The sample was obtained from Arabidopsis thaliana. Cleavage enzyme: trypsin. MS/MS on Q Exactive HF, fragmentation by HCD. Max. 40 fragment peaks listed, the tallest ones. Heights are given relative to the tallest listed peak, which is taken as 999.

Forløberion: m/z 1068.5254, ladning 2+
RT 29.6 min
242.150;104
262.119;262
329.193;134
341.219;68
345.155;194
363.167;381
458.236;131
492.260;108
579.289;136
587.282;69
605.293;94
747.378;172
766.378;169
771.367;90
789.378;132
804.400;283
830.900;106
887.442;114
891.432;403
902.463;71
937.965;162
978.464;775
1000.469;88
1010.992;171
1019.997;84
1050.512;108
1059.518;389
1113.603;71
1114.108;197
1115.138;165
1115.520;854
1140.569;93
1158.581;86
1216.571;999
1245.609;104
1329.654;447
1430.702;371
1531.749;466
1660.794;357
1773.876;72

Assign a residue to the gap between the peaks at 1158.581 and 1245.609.
Taking the difference yields 87.028, in agreement with serine (S), residue mass 87.032.

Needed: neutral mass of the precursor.
2135.036 Da. Working: subtract the proton mass 1.00728 from the m/z, then multiply by 2.

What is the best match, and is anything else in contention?
FNTLETTLTHSSGPASYGRP - 0.99

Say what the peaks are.
262.12  b2
329.19  y3
345.16  b3-H2O
363.17  b3
458.24  b4-H2O
492.26  y4
579.29  y5
587.28  b5-H2O
605.29  b5
747.38  y7
766.38  y15²⁺
789.38  b7-H2O
804.40  y8
830.90  y16²⁺
887.44  y17²⁺
891.43  y9
902.46  b8-H2O
937.97  y18²⁺
978.46  y10
1010.99  b19²⁺
1059.52  precursor-H2O²⁺
1115.52  y11
1140.57  b10-H2O
1158.58  b10
1216.57  y12
1245.61  b11
1329.65  y13
1430.70  y14
1531.75  y15
1660.79  y16
1773.88  y17

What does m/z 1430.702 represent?
m/z 1430.702, ion y14, the last 14 residues (TLTHSSGPASYGRP), charge 1+.